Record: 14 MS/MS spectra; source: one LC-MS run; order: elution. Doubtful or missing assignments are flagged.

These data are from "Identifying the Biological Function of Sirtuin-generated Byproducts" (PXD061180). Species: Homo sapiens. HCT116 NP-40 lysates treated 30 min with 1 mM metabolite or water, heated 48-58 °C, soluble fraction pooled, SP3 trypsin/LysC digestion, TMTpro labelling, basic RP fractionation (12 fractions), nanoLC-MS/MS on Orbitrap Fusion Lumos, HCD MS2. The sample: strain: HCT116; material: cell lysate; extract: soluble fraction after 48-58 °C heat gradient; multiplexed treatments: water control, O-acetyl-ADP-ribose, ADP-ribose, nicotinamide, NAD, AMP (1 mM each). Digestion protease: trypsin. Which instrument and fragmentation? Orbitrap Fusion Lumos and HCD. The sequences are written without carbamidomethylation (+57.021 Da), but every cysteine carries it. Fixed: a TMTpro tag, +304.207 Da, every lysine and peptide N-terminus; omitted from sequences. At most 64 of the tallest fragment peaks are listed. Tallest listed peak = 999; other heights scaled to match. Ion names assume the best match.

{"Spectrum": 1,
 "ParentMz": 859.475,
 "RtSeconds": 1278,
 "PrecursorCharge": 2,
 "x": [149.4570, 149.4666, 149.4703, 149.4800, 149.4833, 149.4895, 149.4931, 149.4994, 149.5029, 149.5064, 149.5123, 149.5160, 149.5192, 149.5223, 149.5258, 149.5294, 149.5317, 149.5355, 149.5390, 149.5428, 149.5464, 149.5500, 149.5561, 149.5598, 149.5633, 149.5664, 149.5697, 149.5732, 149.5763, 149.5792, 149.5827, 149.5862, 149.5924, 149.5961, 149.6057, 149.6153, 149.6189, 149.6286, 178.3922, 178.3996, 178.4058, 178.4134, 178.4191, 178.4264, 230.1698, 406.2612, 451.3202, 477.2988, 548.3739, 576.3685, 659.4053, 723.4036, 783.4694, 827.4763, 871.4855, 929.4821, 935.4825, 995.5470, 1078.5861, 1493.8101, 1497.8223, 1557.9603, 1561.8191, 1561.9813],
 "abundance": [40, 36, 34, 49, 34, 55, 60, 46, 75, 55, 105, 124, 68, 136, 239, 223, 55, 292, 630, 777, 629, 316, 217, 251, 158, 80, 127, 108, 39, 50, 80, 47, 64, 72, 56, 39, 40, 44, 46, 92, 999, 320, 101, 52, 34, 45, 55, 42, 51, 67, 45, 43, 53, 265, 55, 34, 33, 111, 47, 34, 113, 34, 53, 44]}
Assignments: y1+ +K (451.32) | y4+ +GQF (783.47) | y6+ +PD (995.55) | b1+ +T (406.26) | b2+ +A (477.30) | b3+ +V (576.37) | b4+ +M(ox) (723.40) | b6+ +PD (935.48) | y7-CH4SO+ (1078.59) | b4-CH4SO+ (659.41) | b6-CH4SO+ (871.49) | a3+ (548.37) | precursor-CH4SO++ (827.48)
What it could be:
#1 TAVM(ox)PDGQFK (0.70)

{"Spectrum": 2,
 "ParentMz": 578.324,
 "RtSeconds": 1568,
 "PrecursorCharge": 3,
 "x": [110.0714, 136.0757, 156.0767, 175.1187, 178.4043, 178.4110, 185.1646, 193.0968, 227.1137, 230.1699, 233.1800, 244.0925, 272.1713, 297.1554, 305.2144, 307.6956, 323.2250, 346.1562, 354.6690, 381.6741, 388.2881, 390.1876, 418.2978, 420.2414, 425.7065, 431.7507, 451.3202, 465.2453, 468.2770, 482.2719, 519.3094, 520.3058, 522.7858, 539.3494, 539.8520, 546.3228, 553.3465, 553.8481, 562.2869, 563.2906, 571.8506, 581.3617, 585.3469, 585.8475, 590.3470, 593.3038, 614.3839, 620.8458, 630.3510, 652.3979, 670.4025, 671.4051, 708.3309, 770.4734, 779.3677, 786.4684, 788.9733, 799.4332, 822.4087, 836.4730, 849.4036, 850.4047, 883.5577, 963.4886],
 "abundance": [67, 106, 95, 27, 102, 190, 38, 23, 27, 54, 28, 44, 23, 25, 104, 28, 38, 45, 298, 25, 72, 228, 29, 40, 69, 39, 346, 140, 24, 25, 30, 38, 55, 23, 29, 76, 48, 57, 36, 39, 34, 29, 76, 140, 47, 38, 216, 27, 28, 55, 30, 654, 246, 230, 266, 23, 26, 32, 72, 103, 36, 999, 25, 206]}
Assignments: y1+ +K (451.32) | y2+ +Y (614.38) | y2++ (307.70) | y3+ +G (671.41) | y4+ +V (770.47) | y5+ +I (883.56) | b1+ +C (465.25) | b2+ +Q (593.30) | b3+ +D (708.33) | b4+ +A (779.37) | b5+ +A (850.40) | b6+ +I (963.49) | a5+ (822.41) | internal QD (244.09) | Imm-Y (136.08) | intact tag (305.21)
What it could be:
#1 CQDAAIVGYK (0.99)
PTMs: only the fixed ones; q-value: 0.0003

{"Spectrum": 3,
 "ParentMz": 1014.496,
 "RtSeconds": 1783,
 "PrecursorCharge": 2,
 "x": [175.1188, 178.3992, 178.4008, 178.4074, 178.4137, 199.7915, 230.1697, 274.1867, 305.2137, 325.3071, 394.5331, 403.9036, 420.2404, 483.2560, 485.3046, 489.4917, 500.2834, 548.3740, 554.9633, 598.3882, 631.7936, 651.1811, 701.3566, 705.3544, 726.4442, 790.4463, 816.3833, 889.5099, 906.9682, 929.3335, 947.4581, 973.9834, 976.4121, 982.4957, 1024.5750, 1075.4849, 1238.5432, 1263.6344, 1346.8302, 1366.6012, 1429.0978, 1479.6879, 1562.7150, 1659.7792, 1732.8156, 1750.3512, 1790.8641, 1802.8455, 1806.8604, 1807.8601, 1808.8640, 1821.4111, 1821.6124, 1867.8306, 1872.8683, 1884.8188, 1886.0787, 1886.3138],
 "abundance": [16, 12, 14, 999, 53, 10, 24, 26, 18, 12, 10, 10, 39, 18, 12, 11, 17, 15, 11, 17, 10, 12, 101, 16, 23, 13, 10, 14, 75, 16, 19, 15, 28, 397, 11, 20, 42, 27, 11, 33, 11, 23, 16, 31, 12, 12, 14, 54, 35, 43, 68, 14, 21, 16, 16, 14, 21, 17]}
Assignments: y1+ +R (175.12) | y2+ +V (274.19) | y4+ +PE (500.28) | y6+ +NS (701.36) | y7+ +D (816.38) | y8+ +C (976.41) | y9+ +V (1075.48) | y10+ +Y (1238.54) | y11+ +Q (1366.60) | y12+ +L (1479.69) | b4+ (790.45) | y4-NH3+ (483.26) | y13-CH4SO+ (1562.72) | b2-CH4SO+ (485.30) | b3-CH4SO+ (598.39) | b4-CH4SO+ (726.44) | b5-CH4SO+ (889.51) | b8-CH4SO+ (1263.63) | precursor-CH4SO++ (982.50) | intact tag (305.21)
What it could be:
#1 PM(ox)LQYVCDNSPEVR (0.90)
PTMs: oxidation on M2; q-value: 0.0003

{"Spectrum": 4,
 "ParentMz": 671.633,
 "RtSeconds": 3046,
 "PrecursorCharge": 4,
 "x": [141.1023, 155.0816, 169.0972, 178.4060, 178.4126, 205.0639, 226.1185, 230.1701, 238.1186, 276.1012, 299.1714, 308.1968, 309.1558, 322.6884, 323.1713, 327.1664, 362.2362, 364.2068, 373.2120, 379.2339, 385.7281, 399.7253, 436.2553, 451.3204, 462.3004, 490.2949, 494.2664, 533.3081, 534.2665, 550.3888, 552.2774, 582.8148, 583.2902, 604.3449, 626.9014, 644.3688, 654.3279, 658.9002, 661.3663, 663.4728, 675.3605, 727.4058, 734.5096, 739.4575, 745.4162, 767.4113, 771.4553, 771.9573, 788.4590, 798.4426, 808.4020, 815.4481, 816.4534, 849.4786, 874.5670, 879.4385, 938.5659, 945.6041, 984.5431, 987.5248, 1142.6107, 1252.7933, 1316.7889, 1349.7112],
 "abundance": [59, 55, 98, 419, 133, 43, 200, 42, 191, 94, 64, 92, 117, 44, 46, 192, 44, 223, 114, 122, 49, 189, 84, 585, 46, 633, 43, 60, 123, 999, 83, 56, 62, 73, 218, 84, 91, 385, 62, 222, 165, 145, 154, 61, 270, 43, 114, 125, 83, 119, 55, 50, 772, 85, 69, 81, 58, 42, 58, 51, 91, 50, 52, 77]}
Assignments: y1+ +K (451.32) | y2+ +V (550.39) | y3+ +I (663.47) | y4+ +A (734.51) | y6+ +GM(ox) (938.57) | y10+ (1316.79) | y10++ (658.90) | y13++ +PGA (771.46) | b1+ +G (362.24) | b2+ +Q (490.29) | b4+ +PG (644.37) | b5+ +T (745.42) | b6+ +A (816.45) | b8+ +PA (984.54) | b10+ +GT (1142.61) | y6-CH4SO+ (874.57) | y7-CH4SO+ (945.60) | y10-CH4SO+ (1252.79) | y10-CH4SO++ (626.90) | y13-CH4SO++ (739.46) | b5-H2O+ (727.41) | b6-H2O+ (798.44) | b13-H2O+ (1349.71) | a2+ (462.30) | a6+ (788.46) | internal AP-CO (141.10) | internal PG (155.08) | internal AP (169.10) | internal GM(ox) (205.06) | internal QP (226.12) | internal AGM(ox) (276.10) | internal PPL (308.20) | internal PGAP (323.17) | internal PGTA (327.17) | internal APPL (379.23) | internal PPLAG (436.26) | internal PGAPPL (533.31) | internal PPLAGM(ox) (583.29) | y13++ isotope (771.96)
What it could be:
#1 GQPGTAPAGTPGAPPLAGM(ox)AIVK (0.99)
PTMs: oxidation on M19; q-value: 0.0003

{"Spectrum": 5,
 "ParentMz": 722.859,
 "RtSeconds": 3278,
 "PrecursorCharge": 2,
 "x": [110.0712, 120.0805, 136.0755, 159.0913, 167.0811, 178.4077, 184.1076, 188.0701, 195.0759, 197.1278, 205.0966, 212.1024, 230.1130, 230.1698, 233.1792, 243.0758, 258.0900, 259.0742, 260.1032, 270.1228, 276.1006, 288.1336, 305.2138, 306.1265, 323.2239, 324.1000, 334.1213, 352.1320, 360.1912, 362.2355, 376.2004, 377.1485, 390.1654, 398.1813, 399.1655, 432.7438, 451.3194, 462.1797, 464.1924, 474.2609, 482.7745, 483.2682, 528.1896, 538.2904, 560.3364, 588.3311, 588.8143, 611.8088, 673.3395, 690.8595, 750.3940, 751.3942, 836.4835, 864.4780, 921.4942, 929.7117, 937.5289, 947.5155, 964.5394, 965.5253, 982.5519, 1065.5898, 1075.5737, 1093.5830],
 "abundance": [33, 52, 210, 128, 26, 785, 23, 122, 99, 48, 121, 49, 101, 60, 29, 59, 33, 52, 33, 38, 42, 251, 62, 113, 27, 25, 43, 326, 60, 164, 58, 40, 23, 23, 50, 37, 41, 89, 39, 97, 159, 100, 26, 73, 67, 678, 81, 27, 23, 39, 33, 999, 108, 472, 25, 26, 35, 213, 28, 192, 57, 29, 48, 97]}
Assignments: y1+ +W (205.10) | y2+ +M(ox) (352.13) | b1+ +G (362.24) | b3+ +PE (588.33) | b4+ +Y (751.39) | b5+ +L (864.48) | b6+ +T (965.53) | b7+ +Q (1093.58) | y2-CH4SO+ (288.13) | y2-H2O+ (334.12) | y3-H2O+ (462.18) | b6-H2O+ (947.52) | b7-H2O+ (1075.57) | a3+ (560.34) | a5+ (836.48) | a6+ (937.53) | a7+ (1065.59) | precursor-CH4SO++ (690.86) | internal TQ-H2O (212.10) | internal TQ (230.11) | internal QM(ox) (276.10) | internal TQM(ox) (377.15) | internal PEY (390.17) | Imm-Y (136.08) | Imm-W (159.09) | intact tag (305.21)
What it could be:
#1 GPEYLTQM(ox)W (0.99)
PTMs: oxidation on M8; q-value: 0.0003

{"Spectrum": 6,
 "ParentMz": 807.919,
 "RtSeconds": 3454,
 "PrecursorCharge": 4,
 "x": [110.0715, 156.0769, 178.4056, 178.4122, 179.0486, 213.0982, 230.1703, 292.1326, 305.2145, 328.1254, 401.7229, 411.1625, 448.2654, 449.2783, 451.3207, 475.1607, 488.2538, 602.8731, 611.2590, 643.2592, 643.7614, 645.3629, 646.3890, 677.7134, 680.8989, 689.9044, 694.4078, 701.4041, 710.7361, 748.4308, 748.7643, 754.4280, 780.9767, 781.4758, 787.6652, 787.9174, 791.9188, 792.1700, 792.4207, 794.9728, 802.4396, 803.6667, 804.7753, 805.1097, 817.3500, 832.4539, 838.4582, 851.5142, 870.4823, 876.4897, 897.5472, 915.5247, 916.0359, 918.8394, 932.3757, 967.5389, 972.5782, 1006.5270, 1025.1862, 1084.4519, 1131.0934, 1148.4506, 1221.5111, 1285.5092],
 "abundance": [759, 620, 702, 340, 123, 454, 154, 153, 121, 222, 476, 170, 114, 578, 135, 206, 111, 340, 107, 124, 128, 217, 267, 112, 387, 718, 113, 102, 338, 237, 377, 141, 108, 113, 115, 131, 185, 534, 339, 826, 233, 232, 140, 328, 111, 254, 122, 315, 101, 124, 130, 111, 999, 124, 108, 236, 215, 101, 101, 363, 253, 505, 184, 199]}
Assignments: y1+ +H (156.08) | y2+ +G (213.10) | y3+ +D (328.13) | y4+ +M(ox) (475.16) | y7+ +TLQ (817.35) | y8+ +D (932.38) | y10+ +SE (1148.45) | y11+ +H (1285.51) | y11++ (643.26) | b2+ +CK (897.55) | b2++ (449.28) | b5++ +PPL (602.87) | b6++ +S (646.39) | b7++ +S (689.90) | b9++ +PI (794.97) | b10++ +L (851.51) | b11++ +E (916.04) | b12++ +L (972.58) | b13+++ +H (694.41) | b16+++ +SED (804.78) | b17+++ +T (838.46) | b19+++ +LQ (918.84) | y4-CH4SO+ (411.16) | y10-CH4SO+ (1084.45) | y11-CH4SO+ (1221.51) | y11-CH4SO++ (611.26) | b7-H2O++ (680.90) | precursor-CH4SO++++ (791.92) | precursor-NH3++++ (803.67) | Imm-H (110.07) | intact tag (305.21) | y11++ isotope (643.76) | precursor-CH4SO++++ isotope (792.17) | precursor-CH4SO++++ 2nd isotope (792.42) | b16+++ isotope (805.11)
What it could be:
#1 CKPPLSSPILELHSEDTLQM(ox)DGH (0.99)
PTMs: oxidation on M20; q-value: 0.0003

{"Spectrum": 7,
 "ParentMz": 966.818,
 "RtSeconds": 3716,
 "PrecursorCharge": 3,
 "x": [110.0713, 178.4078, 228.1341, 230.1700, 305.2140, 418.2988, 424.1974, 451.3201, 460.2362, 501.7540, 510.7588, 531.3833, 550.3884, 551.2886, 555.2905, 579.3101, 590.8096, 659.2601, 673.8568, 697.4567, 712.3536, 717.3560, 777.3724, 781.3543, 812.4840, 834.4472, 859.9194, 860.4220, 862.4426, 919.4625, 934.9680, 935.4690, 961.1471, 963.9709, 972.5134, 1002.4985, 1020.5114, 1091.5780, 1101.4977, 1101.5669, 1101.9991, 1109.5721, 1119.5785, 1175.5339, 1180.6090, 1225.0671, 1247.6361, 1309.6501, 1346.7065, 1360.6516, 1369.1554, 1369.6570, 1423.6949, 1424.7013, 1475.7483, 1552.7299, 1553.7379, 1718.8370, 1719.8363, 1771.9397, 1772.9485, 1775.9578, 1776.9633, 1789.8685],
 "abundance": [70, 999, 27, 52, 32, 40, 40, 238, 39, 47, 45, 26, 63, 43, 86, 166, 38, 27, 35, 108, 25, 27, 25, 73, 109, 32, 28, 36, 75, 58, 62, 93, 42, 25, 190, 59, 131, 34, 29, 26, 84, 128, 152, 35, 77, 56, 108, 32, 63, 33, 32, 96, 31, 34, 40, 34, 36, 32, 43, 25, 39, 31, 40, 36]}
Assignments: y1+ +K (451.32) | y2+ +V (550.39) | y3+ +F (697.46) | y4+ +D (812.48) | y5+ +C (972.51) | y6+ +H (1109.57) | y6++ (555.29) | y7+ +A (1180.61) | y7++ (590.81) | y8+ +E (1309.65) | y9+ +N (1423.69) | y9++ (712.35) | y10+ +E (1552.73) | b2+ +Q(-nh3)Y (579.31) | b4+ +PW (862.44) | b5+ +G (919.46) | b6+ +T (1020.51) | b7+ +V (1119.58) | b8+ +Q (1247.64) | b9+ +V (1346.71) | b10+ +E (1475.75) | b12+ +NE (1718.84) | b13+ +A (1789.87) | b14++ +H (963.97) | b16++ +CD (1101.50) | b6-H2O+ (1002.50) | b7-H2O+ (1101.57) | a4+ (834.45) | a7+ (1091.58) | precursor-NH3+++ (961.15) | internal VQ (228.13) | Imm-H (110.07) | intact tag (305.21) | y9+ isotope (1424.70) | y10+ isotope (1553.74) | b12+ isotope (1719.84)
What it could be:
#1 Q(-nh3)YPWGTVQVENEAHCDFVK (0.75)

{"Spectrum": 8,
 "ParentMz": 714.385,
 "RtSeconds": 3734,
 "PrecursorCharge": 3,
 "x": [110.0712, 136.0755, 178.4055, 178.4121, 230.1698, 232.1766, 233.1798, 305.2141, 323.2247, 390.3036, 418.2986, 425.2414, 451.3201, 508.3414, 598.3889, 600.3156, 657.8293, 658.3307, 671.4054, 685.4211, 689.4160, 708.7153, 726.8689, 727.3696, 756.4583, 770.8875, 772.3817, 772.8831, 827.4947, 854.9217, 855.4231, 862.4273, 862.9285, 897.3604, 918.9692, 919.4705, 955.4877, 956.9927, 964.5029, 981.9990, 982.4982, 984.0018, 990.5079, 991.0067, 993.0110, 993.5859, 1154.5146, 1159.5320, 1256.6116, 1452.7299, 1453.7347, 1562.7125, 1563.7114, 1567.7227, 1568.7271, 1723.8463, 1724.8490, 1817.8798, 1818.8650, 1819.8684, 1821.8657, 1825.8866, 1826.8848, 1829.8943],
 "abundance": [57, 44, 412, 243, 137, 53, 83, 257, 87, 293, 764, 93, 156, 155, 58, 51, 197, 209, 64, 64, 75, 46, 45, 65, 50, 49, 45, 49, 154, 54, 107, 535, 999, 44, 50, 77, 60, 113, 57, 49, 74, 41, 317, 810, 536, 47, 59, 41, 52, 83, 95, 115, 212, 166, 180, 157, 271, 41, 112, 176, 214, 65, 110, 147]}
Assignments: y1+ +K (451.32) | y2+ +F (598.39) | y3+ +S (685.42) | y4+ +A (756.46) | y5+ +A (827.49) | y6+ +D(na) (964.50) | y8+ +YE (1256.61) | y10+ +PV (1452.73) | y10++ (726.87) | y13+ +PSS (1723.85) | y13++ (862.43) | b1+ +L (418.30) | b4+ +PSS (689.42) | b4-H2O+ (671.41) | a1+ (390.30) | precursor-NH3+++ (708.72) | Imm-Y (136.08) | intact tag (305.21) | y10++ isotope (727.37) | y13++ isotope (862.93) | y10+ isotope (1453.73) | y13+ isotope (1724.85)
What it could be:
#1 LPSSPVYEDAASFK with a sodium ion in place of a proton (+21.982 Da) (unlocalised) (0.90)

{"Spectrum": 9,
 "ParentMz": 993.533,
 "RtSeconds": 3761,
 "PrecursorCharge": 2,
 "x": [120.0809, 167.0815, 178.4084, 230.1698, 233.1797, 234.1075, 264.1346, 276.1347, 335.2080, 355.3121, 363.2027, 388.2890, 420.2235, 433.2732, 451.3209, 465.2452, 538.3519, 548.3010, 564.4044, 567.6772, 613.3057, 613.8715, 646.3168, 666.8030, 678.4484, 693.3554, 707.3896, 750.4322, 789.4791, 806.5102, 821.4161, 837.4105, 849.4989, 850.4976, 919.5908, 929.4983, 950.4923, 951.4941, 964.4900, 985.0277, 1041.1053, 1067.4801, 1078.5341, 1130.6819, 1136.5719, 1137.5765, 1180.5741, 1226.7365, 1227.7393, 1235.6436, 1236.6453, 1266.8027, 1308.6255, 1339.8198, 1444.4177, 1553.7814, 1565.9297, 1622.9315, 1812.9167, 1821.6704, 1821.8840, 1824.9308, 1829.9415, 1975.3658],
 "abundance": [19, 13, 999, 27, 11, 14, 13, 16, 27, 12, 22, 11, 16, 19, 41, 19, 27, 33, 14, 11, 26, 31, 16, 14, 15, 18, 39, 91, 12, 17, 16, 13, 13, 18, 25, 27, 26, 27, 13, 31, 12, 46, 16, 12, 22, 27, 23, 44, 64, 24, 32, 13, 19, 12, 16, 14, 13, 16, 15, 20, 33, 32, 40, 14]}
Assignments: y1+ +K (451.32) | y2+ +L (564.40) | y3+ +N (678.45) | y4+ +Q (806.51) | y5+ +L (919.59) | b1+ +Q (433.27) | b2+ +D (548.30) | b4+ +LC (821.42) | b6+ +MD (1067.48) | b7+ +L (1180.57) | b8+ +Q (1308.63) | y4-NH3+ (789.48) | precursor-NH3++ (985.03)
What it could be:
#1 QDLCMDLQNLK (0.90)
PTMs: only the fixed ones; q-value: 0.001

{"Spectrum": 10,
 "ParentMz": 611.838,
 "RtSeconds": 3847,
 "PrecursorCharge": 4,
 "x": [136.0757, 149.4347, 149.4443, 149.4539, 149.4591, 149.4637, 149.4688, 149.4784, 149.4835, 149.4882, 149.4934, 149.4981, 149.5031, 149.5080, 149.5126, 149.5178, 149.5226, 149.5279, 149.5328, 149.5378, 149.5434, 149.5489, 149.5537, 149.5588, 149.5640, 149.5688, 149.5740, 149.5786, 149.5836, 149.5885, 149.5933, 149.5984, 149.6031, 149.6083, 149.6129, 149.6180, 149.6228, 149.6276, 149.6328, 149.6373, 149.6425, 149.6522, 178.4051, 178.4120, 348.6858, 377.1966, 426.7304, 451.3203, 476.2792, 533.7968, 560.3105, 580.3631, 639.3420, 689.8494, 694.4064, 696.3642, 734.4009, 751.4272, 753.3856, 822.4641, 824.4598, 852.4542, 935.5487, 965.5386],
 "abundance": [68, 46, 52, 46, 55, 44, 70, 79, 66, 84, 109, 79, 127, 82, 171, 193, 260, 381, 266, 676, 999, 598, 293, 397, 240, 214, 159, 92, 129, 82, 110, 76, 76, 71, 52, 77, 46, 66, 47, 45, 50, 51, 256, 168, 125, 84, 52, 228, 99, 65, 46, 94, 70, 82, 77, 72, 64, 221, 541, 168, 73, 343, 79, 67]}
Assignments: y1+ +K (451.32) | y2+ +E (580.36) | y3+ +N (694.41) | y4+ +G (751.43) | y5+ +A (822.46) | y6+ +L (935.55) | b3+ +GGG (476.28) | b4+ +Y (639.34) | b5+ +G (696.36) | b6+ +G (753.39) | b7+ +V (852.45) | b8+ +L (965.54) | y4-NH3+ (734.40) | a7+ (824.46) | Imm-Y (136.08)
What it could be:
#1 GGGYGGVLTASDGLLAGNEK (0.99)
PTMs: only the fixed ones; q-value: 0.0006

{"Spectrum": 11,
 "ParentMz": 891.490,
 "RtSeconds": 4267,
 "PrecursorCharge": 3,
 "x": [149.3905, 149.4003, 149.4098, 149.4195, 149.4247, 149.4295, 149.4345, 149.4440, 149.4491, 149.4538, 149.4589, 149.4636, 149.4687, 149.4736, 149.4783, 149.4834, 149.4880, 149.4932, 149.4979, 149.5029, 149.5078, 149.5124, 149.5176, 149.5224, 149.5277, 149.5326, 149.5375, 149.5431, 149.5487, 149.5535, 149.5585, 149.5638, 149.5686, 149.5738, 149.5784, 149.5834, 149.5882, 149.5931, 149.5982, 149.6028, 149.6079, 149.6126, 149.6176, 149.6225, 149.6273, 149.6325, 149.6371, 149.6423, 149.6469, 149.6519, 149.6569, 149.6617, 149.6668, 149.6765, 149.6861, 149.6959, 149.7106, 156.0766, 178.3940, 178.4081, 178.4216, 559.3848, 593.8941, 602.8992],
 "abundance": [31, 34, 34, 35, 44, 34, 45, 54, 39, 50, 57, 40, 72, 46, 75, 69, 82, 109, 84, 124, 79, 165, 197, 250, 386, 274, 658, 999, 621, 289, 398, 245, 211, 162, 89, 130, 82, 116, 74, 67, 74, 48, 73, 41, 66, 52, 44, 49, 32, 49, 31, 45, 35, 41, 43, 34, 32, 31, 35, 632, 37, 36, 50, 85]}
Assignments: y1+ +H (156.08) | b5++ (559.38) | b6++ +S (602.90) | b6-H2O++ (593.89)
What it could be:
#1 KPALVSIPEDVVQAEAGGM(ox)H (0.25)

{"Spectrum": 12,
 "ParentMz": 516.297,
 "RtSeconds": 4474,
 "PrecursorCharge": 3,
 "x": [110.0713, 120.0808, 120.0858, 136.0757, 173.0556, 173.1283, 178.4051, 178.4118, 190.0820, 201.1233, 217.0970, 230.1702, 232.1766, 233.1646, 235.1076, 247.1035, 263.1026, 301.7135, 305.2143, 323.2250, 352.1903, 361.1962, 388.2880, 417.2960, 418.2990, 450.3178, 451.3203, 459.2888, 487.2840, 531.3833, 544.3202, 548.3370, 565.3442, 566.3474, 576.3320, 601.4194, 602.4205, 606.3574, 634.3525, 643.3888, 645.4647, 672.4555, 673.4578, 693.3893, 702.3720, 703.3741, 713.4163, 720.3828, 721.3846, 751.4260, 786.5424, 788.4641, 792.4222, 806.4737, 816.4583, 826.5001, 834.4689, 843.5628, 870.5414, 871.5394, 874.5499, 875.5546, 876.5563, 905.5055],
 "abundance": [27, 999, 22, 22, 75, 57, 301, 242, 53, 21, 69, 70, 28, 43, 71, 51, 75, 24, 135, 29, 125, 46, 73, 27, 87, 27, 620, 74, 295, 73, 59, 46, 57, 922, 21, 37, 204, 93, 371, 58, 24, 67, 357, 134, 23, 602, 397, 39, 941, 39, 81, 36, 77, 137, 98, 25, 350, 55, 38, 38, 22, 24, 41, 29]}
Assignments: y1+ +K (451.32) | y2+ +D (566.35) | y3+ +F (713.42) | y4+ +L (826.50) | b2+ +E(-h2o)A (487.28) | b3+ +F (634.35) | b4+ +S (721.38) | b5+ +L (834.47) | y2-H2O+ (548.34) | b4-H2O+ (703.37) | b5-H2O+ (816.46) | a2+ (459.29) | a3+ (606.36) | a4+ (693.39) | a5+ (806.47) | internal SL-CO (173.13) | internal SL (201.12) | internal FS-H2O (217.10) | internal FS (235.11) | internal FD (263.10) | Imm-F (120.08) | intact tag (305.21)
What it could be:
#1 E(-h2o)AFSLFDK (0.90)
PTMs: dehydration on E1; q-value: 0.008

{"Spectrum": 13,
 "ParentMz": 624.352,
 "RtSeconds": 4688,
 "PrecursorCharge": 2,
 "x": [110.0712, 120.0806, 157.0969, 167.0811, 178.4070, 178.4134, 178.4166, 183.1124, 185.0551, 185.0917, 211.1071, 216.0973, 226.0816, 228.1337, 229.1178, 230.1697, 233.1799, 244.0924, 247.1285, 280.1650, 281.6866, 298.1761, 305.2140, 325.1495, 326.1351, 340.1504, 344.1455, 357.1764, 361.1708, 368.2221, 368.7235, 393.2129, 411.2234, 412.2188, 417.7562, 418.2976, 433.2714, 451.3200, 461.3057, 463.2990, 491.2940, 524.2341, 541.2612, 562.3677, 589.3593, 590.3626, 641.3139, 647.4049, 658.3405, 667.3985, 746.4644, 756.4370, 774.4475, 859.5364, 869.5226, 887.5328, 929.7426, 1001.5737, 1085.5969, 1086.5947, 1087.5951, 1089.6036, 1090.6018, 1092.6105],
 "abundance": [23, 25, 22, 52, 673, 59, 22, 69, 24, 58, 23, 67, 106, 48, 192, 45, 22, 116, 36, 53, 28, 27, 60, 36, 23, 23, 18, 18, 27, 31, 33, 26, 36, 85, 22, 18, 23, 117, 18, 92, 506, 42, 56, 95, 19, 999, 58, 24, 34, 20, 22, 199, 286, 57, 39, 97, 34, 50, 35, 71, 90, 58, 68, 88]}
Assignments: y2+ +EV (247.13) | y3+ +N (361.17) | y6+ +PSL (658.34) | b1+ +W (491.29) | b2+ +V (590.36) | b4+ +PS (774.45) | b5+ +L (887.53) | b6+ +N (1001.57) | y2-H2O+ (229.12) | y3-NH3+ (344.15) | y6-NH3+ (641.31) | b4-H2O+ (756.44) | b5-H2O+ (869.52) | a1+ (463.30) | a2+ (562.37) | a5+ (859.54) | internal PS-CO (157.10) | internal PS-H2O (167.08) | internal PS (185.09) | internal NE-CO (216.10) | internal NE-H2O (226.08) | internal LN (228.13) | internal NE (244.09) | internal PSL-H2O (280.17) | internal PSL (298.18) | internal LNE (357.18) | internal PSLN (412.22) | internal PSLNE (541.26) | intact tag (305.21)
What it could be:
#1 WVPSLNEV (0.95)
PTMs: only the fixed ones; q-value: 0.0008

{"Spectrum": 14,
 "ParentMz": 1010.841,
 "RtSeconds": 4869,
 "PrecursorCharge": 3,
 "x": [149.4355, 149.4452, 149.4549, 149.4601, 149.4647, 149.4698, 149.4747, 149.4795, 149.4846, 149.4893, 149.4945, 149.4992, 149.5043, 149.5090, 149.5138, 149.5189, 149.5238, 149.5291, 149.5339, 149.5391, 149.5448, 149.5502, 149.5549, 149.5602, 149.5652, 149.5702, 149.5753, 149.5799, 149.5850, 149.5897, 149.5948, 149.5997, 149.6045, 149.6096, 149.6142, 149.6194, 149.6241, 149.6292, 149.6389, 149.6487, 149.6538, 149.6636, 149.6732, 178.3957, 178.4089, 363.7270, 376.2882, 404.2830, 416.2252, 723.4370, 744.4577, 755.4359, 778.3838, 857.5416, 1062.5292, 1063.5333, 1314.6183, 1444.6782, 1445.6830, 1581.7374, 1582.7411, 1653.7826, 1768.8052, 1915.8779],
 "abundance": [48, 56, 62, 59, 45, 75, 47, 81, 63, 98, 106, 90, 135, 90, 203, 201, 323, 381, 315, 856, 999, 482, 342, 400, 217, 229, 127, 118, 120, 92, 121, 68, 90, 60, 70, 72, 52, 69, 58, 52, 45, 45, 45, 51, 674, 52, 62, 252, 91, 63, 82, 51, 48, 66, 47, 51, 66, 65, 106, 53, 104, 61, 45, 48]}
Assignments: y4+ (416.23) | y7+ +QFS (778.38) | y10+ +NAV (1062.53) | y14+ (1444.68) | y15+ +H (1581.74) | b1+ +V (404.28) | b5+ (744.46) | b6+ +L (857.54) | a1+ (376.29) | y10+ isotope (1063.53) | y14+ isotope (1445.68)
What it could be:
#1 VPATALCVFDAHD(-h2o)GEVNAVQFSPGSR (0.25)
#2 VPATALCVFDAHDGE(-h2o)VNAVQFSPGSR (0.15)